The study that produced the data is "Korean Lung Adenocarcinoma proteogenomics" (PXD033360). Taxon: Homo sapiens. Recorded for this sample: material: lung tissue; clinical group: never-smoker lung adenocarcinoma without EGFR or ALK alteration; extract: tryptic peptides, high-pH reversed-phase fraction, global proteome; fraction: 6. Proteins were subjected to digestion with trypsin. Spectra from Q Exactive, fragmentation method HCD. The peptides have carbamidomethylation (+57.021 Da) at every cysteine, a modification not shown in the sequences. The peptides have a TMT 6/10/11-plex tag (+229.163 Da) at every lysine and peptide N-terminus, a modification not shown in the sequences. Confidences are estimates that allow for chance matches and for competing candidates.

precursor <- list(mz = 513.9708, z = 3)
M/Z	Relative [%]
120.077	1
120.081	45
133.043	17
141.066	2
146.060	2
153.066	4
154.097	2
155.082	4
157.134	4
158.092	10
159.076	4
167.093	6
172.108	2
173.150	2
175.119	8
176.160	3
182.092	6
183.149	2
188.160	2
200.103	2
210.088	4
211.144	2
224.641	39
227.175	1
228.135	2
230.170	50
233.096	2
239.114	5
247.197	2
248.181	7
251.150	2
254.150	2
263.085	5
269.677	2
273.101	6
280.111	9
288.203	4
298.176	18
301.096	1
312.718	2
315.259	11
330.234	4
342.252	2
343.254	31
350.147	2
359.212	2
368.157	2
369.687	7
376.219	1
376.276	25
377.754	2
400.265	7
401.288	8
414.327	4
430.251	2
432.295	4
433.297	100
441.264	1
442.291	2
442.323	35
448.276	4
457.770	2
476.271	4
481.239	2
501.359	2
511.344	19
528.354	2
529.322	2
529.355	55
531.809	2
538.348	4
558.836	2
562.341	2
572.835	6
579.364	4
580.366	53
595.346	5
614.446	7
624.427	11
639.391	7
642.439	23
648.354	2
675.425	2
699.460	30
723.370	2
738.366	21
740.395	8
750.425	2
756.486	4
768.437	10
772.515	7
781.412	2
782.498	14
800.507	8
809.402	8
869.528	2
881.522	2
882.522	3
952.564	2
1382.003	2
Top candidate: LVSLGTCFGK
Posterior probability: 99%
Explained intensity: 63%
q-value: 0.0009
Protein: 60S ribosome subunit biogenesis protein NIP7 homolog (NIP7, Q9Y221)
Location: 63-72
Precursor neutral mass: 1538.891 Da
Peak identities: 376.276 is y1, 433.297 is y2, 580.366 is y3, 740.395 is y4, 343.254 is b1, 442.323 is b2, 529.355 is b3, 642.439 is b4, 699.460 is b5, 800.507 is b6, 723.370 is y4-NH3, 511.344 is b3-H2O, 624.427 is b4-H2O, 782.498 is b6-H2O, 315.259 is a1, 414.327 is a2, 501.359 is a3, 614.446 is a4, 772.515 is a6, 141.066 is int GT-H2O, 159.076 is int GT, 120.081 is F immonium, 133.043 is C(cam) immonium, 230.170 is intact tag